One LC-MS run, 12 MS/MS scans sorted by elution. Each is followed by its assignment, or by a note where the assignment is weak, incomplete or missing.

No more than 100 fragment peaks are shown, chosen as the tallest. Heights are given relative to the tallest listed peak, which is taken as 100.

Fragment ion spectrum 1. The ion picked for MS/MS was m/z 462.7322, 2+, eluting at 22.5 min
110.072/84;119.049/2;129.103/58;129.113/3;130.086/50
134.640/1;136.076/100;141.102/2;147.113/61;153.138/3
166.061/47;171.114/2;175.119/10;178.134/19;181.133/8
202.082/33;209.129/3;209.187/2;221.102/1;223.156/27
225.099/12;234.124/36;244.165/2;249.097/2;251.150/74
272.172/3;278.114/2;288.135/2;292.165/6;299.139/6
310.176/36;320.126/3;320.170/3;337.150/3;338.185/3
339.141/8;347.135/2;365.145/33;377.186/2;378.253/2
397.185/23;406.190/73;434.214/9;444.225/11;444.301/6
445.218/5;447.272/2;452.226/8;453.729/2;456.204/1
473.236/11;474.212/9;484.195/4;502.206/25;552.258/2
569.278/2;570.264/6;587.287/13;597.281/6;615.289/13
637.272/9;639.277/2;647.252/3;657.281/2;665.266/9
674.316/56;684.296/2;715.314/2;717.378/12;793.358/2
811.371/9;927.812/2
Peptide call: LHSNYYK
Probability correct: 0.99
Peak annotations: 136.076 [imm. Y], 110.072 [imm. H], 251.150 [b2+], 406.190 [y6++], 147.113 [y1+], 129.103 [y1-H2O+], 674.316 [y5+], 130.086 [y1-NH3+], 310.176 [y2+], 365.145 [SNY internal], 202.082 [SN internal], 223.156 [a2+], 502.206 [HSNY internal], 397.185 [y6-H2O++], 587.287 [y4+], 615.289 [b5+], 225.099 [HS internal], 473.236 [y3+], 811.371 [y6+], 434.214 [b4-H2O+], 339.141 [HSN internal], 452.226 [b4+], 299.139 [b5-H2O++], 292.165 [y2-H2O+], 597.281 [b5-H2O+], 320.170 [b3-H2O+], 338.185 [b3+], 347.135 [SNY-H2O internal], 453.729 [prec-H2O++], 793.358 [y6-H2O+], 278.114 [NY internal]

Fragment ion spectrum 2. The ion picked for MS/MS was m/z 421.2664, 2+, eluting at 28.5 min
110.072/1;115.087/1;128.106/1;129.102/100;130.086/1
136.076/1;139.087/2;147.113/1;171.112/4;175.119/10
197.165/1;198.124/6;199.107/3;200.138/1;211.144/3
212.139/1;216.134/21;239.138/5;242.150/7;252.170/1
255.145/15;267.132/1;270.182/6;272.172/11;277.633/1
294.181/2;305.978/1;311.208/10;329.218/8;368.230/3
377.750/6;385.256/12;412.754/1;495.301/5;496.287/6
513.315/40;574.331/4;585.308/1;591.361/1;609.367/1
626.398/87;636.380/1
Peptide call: SKLQLPR
Probability correct: 0.99
Peak annotations: 626.398 [y5+], 513.315 [y4+], 216.134 [b2+], 255.145 [y2-NH3+], 385.256 [y3+], 272.172 [y2+], 311.208 [b3-H2O+], 175.119 [y1+], 329.218 [b3+], 242.150 [LQ internal], 377.750 [y6++], 496.287 [y4-NH3+], 198.124 [b2-H2O+], 495.301 [y4-H2O+], 199.107 [b2-NH3+], 211.144 [LP internal], 368.230 [y3-NH3+], 609.367 [y5-NH3+], 412.754 [prec-NH3++]

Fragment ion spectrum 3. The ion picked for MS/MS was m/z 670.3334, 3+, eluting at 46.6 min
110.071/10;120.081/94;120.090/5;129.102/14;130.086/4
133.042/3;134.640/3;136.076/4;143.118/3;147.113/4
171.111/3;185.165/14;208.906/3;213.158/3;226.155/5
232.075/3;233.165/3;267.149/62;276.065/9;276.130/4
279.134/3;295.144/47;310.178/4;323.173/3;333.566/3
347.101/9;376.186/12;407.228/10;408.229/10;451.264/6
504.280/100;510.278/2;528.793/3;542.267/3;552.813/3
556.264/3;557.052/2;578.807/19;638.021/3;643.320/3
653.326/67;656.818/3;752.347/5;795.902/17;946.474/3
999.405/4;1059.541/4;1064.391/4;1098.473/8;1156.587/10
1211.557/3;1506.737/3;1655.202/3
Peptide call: FFIVAC(+57.02)DPPQKSDPPYK
Probability correct: 0.99
Peak annotations: 504.280 [y4+], 120.081 [imm. F], 653.326 [PPQKSD internal], 267.149 [a2+], 295.144 [b2+], 578.807 [y10++], 185.165 [IV-CO internal], 129.102 [y1-H2O+], 1156.587 [y10+], 408.229 [b3+], 407.228 [y3+], 347.101 [AC(+57.02)D internal], 276.065 [C(+57.02)D internal], 451.264 [PPQK internal], 147.113 [y1+], 310.178 [y2+], 1059.541 [y9+], 136.076 [imm. Y], 130.086 [y1-NH3+], 143.118 [VA-CO internal], 232.075 [AC(+57.02) internal], 213.158 [IV internal], 171.111 [VA internal], 643.320 [b11-H2O++], 323.173 [PPQ internal], 133.042 [imm. C(cam)]

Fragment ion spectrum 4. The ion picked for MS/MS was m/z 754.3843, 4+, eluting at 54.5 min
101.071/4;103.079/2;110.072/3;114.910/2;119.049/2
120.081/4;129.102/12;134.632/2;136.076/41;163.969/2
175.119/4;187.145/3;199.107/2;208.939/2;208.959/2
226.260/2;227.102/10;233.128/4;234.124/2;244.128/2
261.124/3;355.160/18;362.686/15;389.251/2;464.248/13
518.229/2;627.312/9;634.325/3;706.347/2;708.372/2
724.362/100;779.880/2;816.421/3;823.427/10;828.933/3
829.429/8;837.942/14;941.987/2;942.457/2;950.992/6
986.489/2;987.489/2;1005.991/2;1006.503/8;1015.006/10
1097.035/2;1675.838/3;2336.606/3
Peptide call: KFIWTNHKFNVTGTPEQYVPYSTTR
Probability correct: 0.90
Peak annotations: 724.362 [y6+], 136.076 [imm. Y], 355.160 [PEQ internal], 362.686 [y6++], 837.942 [b14++], 464.248 [y4+], 1015.006 [b17++], 227.102 [PE internal], 823.427 [y7+], 627.312 [y5+], 1006.503 [b17-NH3++], 829.429 [b14-NH3++], 950.992 [b16++], 101.071 [imm. Q], 175.119 [y1+], 233.128 [PY-CO internal], 120.081 [imm. F], 110.072 [imm. H], 634.325 [b16+++], 828.933 [b14-H2O++], 261.124 [PY internal], 987.489 [y8+ isotope], 706.347 [y6-H2O+], 199.107 [TP internal], 708.372 [b11++], 986.489 [y8+], 389.251 [b3+], 942.457 [b16-NH3++], 941.987 [b16-H2O++]

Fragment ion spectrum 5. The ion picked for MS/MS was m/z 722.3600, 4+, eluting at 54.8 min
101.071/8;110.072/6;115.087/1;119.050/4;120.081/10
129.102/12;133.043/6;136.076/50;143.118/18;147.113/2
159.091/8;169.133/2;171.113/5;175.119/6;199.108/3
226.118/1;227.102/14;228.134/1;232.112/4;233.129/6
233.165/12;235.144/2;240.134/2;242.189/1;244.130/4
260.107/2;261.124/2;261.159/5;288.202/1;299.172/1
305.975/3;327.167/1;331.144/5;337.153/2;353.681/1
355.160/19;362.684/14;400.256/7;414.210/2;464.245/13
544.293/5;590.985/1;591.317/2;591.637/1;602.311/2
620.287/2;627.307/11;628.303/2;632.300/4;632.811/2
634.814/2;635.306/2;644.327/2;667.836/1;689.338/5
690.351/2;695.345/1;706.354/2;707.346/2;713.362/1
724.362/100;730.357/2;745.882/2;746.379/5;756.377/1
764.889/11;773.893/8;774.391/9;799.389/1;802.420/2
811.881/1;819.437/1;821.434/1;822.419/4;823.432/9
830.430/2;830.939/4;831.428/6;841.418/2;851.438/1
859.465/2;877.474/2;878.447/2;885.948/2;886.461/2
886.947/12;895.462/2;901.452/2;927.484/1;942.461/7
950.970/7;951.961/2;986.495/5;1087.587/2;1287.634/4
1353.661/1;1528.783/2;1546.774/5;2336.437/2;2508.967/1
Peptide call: FIWTNHKFNVTGTPEQYVPYSTTR
Probability correct: 0.99
Peak annotations: 724.362 [y6+], 136.076 [imm. Y], 355.160 [PEQ internal], 362.684 [y6++], 227.102 [PE internal], 464.245 [y4+], 233.165 [a2+], 886.947 [b15++], 627.307 [y5+], 764.889 [b13-H2O++], 120.081 [imm. F], 774.391 [b13++ isotope], 823.432 [y7+], 101.071 [imm. Q], 773.893 [b13++], 159.091 [imm. W], 950.970 [b16++], 942.461 [b16-NH3++], 233.129 [PY-CO internal], 175.119 [y1+], 110.072 [imm. H], 171.113 [TP-CO internal], 986.495 [y8+], 261.159 [b2+], 1546.774 [b13+], 822.419 [b14++], 199.108 [TP internal], 706.354 [y6-H2O+], 261.124 [PY internal], 337.153 [PEQ-H2O internal], 927.484 [b7+], 353.681 [y6-H2O++], 799.389 [b6+]

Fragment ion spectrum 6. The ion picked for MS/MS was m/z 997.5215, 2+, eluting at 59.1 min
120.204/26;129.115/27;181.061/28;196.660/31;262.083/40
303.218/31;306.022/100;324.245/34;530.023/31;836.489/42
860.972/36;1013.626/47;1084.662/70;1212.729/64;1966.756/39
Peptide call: NM(+15.99)EDYLQALNISLAVRK
Probability correct: 0.90
Peak annotations: 1084.662 [y10+], 1212.729 [y11+], 262.083 [b2+], 303.218 [y2+], 129.115 [imm. R]

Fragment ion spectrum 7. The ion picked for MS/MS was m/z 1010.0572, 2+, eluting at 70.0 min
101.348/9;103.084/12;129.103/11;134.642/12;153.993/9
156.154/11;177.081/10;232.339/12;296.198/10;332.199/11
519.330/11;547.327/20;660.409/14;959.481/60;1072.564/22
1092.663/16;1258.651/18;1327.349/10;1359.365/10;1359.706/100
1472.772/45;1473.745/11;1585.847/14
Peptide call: SKFALITWIGENVSGLQR
Probability correct: 0.90
Peak annotations: 1359.706 [y12+], 959.481 [y9+], 1472.772 [y13+], 1072.564 [y10+], 547.327 [b5+], 1258.651 [y11+], 1585.847 [y14+], 660.409 [b6+], 519.330 [a5+]

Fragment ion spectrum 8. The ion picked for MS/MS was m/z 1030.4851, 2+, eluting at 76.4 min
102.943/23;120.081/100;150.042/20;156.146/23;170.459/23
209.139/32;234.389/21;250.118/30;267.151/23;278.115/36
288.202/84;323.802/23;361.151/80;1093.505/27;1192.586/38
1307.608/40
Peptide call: NYTVQFDVGVEFEEDLR
Probability correct: 0.90
Peak annotations: 120.081 [imm. F], 288.202 [y2+], 361.151 [b3-H2O+], 1307.608 [y11+], 1192.586 [y10+], 278.115 [b2+], 250.118 [a2+], 1093.505 [y9+]

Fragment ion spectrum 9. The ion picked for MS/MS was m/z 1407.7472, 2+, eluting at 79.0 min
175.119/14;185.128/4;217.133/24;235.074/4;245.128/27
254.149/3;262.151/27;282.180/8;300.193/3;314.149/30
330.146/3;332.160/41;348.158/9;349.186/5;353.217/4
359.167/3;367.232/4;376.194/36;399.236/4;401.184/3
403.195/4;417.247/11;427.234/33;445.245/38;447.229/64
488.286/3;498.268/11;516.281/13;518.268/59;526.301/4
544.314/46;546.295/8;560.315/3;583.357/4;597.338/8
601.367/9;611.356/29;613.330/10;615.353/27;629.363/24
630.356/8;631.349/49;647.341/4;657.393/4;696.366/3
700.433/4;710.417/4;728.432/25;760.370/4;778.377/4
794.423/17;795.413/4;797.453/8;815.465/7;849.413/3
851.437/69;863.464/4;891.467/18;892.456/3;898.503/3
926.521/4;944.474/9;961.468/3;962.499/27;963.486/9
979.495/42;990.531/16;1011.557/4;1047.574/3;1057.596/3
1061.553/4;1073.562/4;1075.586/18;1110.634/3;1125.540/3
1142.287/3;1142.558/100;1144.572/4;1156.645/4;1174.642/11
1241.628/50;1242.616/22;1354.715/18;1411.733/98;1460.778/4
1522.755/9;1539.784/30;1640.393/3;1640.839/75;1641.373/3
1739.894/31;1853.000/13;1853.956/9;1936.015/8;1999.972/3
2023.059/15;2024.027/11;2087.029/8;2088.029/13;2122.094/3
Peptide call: ALPFSLVSM(+15.99)LVTQGLVYQGYLAANSR
Probability correct: 0.99
Peak annotations: 1142.558 [y10+], 1411.733 [y13+], 1640.839 [y15+], 851.437 [y8+], 447.229 [y4+], 518.268 [y5+], 1241.628 [y11+], 631.349 [y6+], 544.314 [PFSLV internal], 979.495 [y9+], 332.160 [PFS internal], 445.245 [LPFS internal], 376.194 [y3+], 1739.894 [y16+], 314.149 [PFS-H2O internal], 1539.784 [y14+], 611.356 [b6-H2O+], 245.128 [y2-NH3+], 262.151 [y2+], 962.499 [b9+], 728.432 [b7+], 629.363 [b6+], 1354.715 [y12+], 1075.586 [b10+], 794.423 [y7+], 2023.059 [y19-CH4SO+], 175.119 [y1+], 1853.000 [y17+], 516.281 [b5+], 498.268 [b5-H2O+], 1174.642 [b11+], 601.367 [a6+], 1522.755 [y14-NH3+], 348.158 [SM(+15.99)L internal], 797.453 [b8-H2O+], 1936.015 [y18-CH4SO+], 282.180 [b3+], 815.465 [b8+], 1460.778 [b14+], 710.417 [b7-H2O+], 235.074 [SM(+15.99) internal], 185.128 [b2+], 1156.645 [b11-H2O+], 898.503 [b9-CH4SO+], 359.167 [y3-NH3+], 1125.540 [y10-NH3+], 488.286 [a5+], 330.146 [SM(+15.99)L-H2O internal], 300.193 [SLV internal]

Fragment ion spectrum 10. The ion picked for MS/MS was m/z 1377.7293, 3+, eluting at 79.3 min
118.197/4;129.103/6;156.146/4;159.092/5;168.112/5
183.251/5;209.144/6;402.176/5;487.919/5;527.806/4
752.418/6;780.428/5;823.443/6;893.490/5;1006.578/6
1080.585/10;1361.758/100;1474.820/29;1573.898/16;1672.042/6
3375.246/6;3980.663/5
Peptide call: LNKPPETLITTIDSSSSWWTNWVIPAISAVAVALMYR
Probability correct: 0.60
Peak annotations: 1361.758 [y13+], 1474.820 [y14+], 1573.898 [y15+], 1080.585 [y10+], 823.443 [y7+], 752.418 [y6+], 1006.578 [b9+], 780.428 [b7+], 159.092 [imm. W], 402.176 [WTN internal]

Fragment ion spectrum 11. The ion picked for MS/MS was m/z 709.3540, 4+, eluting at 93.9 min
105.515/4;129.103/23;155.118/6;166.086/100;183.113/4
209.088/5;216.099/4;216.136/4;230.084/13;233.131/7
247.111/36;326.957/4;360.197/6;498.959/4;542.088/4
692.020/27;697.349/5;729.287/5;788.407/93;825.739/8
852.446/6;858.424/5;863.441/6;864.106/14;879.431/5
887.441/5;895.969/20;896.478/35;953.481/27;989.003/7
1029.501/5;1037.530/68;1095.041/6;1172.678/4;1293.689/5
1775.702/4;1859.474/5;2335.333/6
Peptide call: VM(+15.99)LGETNPADSKPGTIRGDFC(+57.02)IQVGR
Probability correct: 0.90
Peak annotations: 788.407 [y14++], 1037.530 [y19++], 247.111 [b2+], 896.478 [y16++ isotope], 953.481 [y17++], 692.020 [y19+++], 895.969 [y16++], 825.739 [y23+++], 989.003 [y18++], 852.446 [y15++], 360.197 [b3+], 863.441 [y24+++], 697.349 [b7-CH4SO+], 887.441 [b25+++], 216.099 [TN internal], 183.113 [b2-CH4SO+], 216.136 [SK internal]

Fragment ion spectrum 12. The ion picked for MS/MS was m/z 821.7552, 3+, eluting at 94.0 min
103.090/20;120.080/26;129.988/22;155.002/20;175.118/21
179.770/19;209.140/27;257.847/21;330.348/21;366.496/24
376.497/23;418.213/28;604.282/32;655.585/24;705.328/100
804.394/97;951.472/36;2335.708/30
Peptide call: AKGVQVVAC(+57.02)LSVNDAFVTGEWGR
Probability correct: 0.90
Peak annotations: 705.328 [y6+], 804.394 [y7+], 951.472 [y8+], 604.282 [y5+], 418.213 [y3+], 120.080 [b3-H2O++], 175.118 [y1+]

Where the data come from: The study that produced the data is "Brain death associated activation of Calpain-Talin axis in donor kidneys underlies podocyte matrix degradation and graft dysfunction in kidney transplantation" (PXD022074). The biological material was derived from Homo sapiens. For digestion, trypsin was used. What were the spectra measured on? Q Exactive HF.